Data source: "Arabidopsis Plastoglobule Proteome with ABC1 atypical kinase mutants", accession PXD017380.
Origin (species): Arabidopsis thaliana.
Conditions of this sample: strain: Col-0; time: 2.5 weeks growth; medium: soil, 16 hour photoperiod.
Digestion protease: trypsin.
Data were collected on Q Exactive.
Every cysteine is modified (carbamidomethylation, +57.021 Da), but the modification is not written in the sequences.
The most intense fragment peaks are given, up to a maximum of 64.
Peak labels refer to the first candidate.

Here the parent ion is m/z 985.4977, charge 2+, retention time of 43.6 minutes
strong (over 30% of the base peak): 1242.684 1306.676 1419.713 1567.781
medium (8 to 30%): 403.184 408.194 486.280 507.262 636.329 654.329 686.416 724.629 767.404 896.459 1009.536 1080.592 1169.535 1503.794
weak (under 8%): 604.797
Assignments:
408.194: y3
507.262: y4
654.329: y5
767.404: y6
896.459: y7
1009.536: y8
1080.592: y9
1306.676: y11
1567.781: y13
1242.684: y11-CH4SO
1503.794: y13-CH4SO
Best candidate: M(ox)GVVFNPEALELFVM(ox)NK
Match probability: 99%
PTMs: oxidation on M1 and oxidation on M15
Calculated mass: 1968.9689 Da
Intensity explained: 71%
Backbone bonds with an ion: 9 of 16
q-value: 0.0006